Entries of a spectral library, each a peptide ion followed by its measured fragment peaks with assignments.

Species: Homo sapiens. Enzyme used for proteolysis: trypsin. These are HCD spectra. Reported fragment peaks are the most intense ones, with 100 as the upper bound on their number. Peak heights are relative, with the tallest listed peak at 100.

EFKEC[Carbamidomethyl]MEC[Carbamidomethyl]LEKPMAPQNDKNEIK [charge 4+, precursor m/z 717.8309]
-----
* (102.055,10) = a1+
* (104.053,5) = immonium M
* (110.071,6)
* (115.087,5)
* (120.081,12) = immonium F
* (129.066,5)
* (129.102,100) = y1-H2O+
* (130.086,22) = y1-NH3+
* (133.043,8) = immonium C(cam)
* (136.076,8)
* (147.113,30) = y1+
* (153.102,5)
* (175.119,6)
* (187.144,6)
* (201.105,6)
* (215.139,8)
* (226.118,10)
* (229.100,13)
* (231.113,5)
* (233.128,7)
* (240.134,16)
* (244.093,4)
* (246.181,6)
* (249.123,16) = a2+
* (258.144,8)
* (260.196,21) = y2+
* (261.123,5)
* (290.080,5)
* (300.137,12) = int(PMA)
* (389.182,10)
* (403.165,4) = int(EC[Carbamidomethyl]L)
* (421.121,5) = int(EC[Carbamidomethyl]M)
* (428.233,12) = int(KPMA)
* (455.187,4) = int(PQND)
* (498.236,4)
* (501.267,7)
* (503.285,5) = y4+
* (506.332,4)
* (516.243,7) = b4-H2O+
* (534.258,4) = b4+
* (534.769,4) = y9-NH3++
* (535.267,5) = y9-NH3++ isotope
* (543.283,16) = y9++
* (554.306,5)
* (557.278,5)
* (563.278,5)
* (578.798,9) = y10++
* (605.715,4)
* (611.820,8)
* (624.800,5)
* (631.376,7) = y5+
* (648.806,5) = y21++++
* (649.052,4) = y21++++ isotope
* (649.306,9) = y21++++ 2nd isotope
* (662.345,15)
* (676.272,6) = b5-H2O+
* (678.385,5)
* (685.821,6)
* (692.848,25) = y12++
* (709.316,8)
* (709.891,5)
* (710.351,4)
* (713.319,8) = p-H2O++++
* (713.576,18) = p-NH3++++
* (713.828,18) = p-NH3++++ isotope
* (746.408,5) = y6+
* (756.894,7) = y13++
* (779.354,4)
* (794.368,7)
* (806.470,4)
* (807.310,5) = b6-H2O+
* (821.415,6) = y14++
* (822.373,5)
* (826.367,6)
* (830.386,5)
* (844.501,8)
* (860.448,14) = y7+
* (861.462,5)
* (865.059,8)
* (883.497,12)
* (893.392,5)
* (905.543,4)
* (923.406,21)
* (931.431,5)
* (936.351,7) = b7-H2O+
* (939.450,4)
* (957.971,5) = y16++
* (959.441,4)
* (1022.486,9) = y17++
* (1046.536,4)
* (1079.500,15) = y18-NH3++
* (1080.408,5)
* (1085.559,18) = y9+
* (1096.368,4)
* (1125.503,5)
* (1180.537,6)
* (1191.570,4)
* (1222.629,6)
* (1356.501,4)
* (1384.683,5) = y12+
-----
Est. probability: 98%

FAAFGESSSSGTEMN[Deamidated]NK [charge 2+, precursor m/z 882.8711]
-----
* (110.071,14)
* (120.081,78) = immonium F
* (126.055,6)
* (129.102,39) = y1-H2O+
* (130.086,5) = y1-NH3+
* (136.075,6)
* (138.055,26)
* (143.117,4)
* (147.112,13) = y1+
* (160.569,5)
* (168.066,10)
* (169.097,9)
* (175.118,15)
* (186.076,4)
* (187.071,6) = int(GE)
* (191.118,51) = a2+
* (204.086,14)
* (217.081,4) = int(ES)
* (219.112,100) = b2+
* (226.119,11)
* (244.128,4) = y2-NH3+
* (245.128,6)
* (261.155,51) = y2+
* (276.133,11) = int(AFG)
* (283.139,17)
* (290.149,73) = b3+
* (321.158,5)
* (334.139,7) = int(FGE)
* (341.144,4)
* (366.181,7)
* (376.183,34) = y3+
* (384.188,5)
* (405.176,6) = int(AFGE)
* (409.224,12) = a4+
* (437.216,11) = b4+
* (440.891,4)
* (455.225,5)
* (466.242,5)
* (476.211,6)
* (499.274,4)
* (507.223,21) = y4+
* (536.276,4)
* (554.288,4)
* (555.297,6)
* (623.279,5) = b6+
* (626.361,50)
* (627.265,5)
* (631.248,4)
* (636.261,7) = y5+
* (637.293,13)
* (697.396,15)
* (698.398,29)
* (708.497,4)
* (733.427,12)
* (734.444,4)
* (737.311,5) = y6+
* (747.514,4)
* (757.840,4)
* (765.366,22)
* (773.522,6)
* (774.348,10)
* (777.815,5)
* (782.429,4)
* (787.945,12)
* (794.329,11) = y7+
* (795.299,4)
* (796.464,7)
* (796.955,43)
* (810.479,6)
* (811.482,18)
* (812.501,13)
* (823.302,4)
* (828.365,6)
* (861.396,5)
* (874.401,4)
* (910.546,6)
* (912.423,7)
* (968.392,26) = y9+
* (988.464,4)
* (999.465,4)
* (1038.605,17)
* (1055.421,15) = y10+
* (1056.457,12)
* (1113.477,11)
* (1124.438,5) = y11-H2O+
* (1137.662,11)
* (1138.672,13)
* (1142.465,29) = y11+
* (1143.453,15)
* (1170.509,12)
* (1209.704,12)
* (1227.536,11)
* (1271.498,6) = y12+
* (1284.565,12)
* (1310.489,4)
* (1310.768,6)
* (1328.533,37) = y13+
* (1329.515,17)
* (1330.538,5)
* (1475.574,4) = y14+
-----
Est. probability: 98%

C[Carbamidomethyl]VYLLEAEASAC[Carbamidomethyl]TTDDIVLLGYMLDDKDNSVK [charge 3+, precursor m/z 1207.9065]
-----
* (117.832,1)
* (120.081,2)
* (136.075,23) = immonium Y
* (160.581,2)
* (199.179,2)
* (201.086,2)
* (227.176,5)
* (235.338,1)
* (243.134,7)
* (289.162,3)
* (299.070,1)
* (314.169,5) = int(LEA)
* (333.210,2) = y3+
* (356.216,7) = int(LLE)
* (378.150,2)
* (388.229,2)
* (406.142,50)
* (408.138,2)
* (412.681,2)
* (425.204,2)
* (426.233,6)
* (443.216,3)
* (447.253,6) = y4+
* (459.270,3)
* (482.977,2)
* (491.233,17)
* (519.226,100)
* (521.224,8)
* (562.282,3) = y5+
* (593.188,2)
* (632.311,50)
* (654.347,6)
* (660.841,2)
* (661.234,2)
* (674.353,9)
* (690.376,8) = y6+
* (692.818,2) = y12++
* (706.271,2)
* (713.363,2)
* (761.352,30)
* (805.400,6) = y7+
* (806.418,3)
* (832.388,18)
* (834.382,2)
* (846.328,2)
* (864.317,2)
* (920.425,7) = y8+
* (927.387,2)
* (961.431,6)
* (963.418,3)
* (1030.501,2)
* (1033.498,8) = y9+
* (1034.474,2)
* (1116.924,2)
* (1128.557,3)
* (1164.541,7) = y10+
* (1190.544,5)
* (1243.580,6) = y22++
* (1287.116,10) = y23++
* (1287.601,13)
* (1322.610,7) = y24++
* (1323.117,13) = y24++ isotope
* (1327.610,6) = y11+
* (1379.138,3)
* (1384.641,27) = y12+
* (1388.118,2)
* (1423.164,8)
* (1423.641,5)
* (1487.172,3) = y27++
* (1497.726,10) = y13+
* (1498.696,3)
* (1499.722,3)
* (1548.732,3)
* (1610.781,9) = y14+
* (1611.761,7)
* (1612.784,3)
* (1709.831,6)
* (3407.203,2)
-----
Est. probability: 99%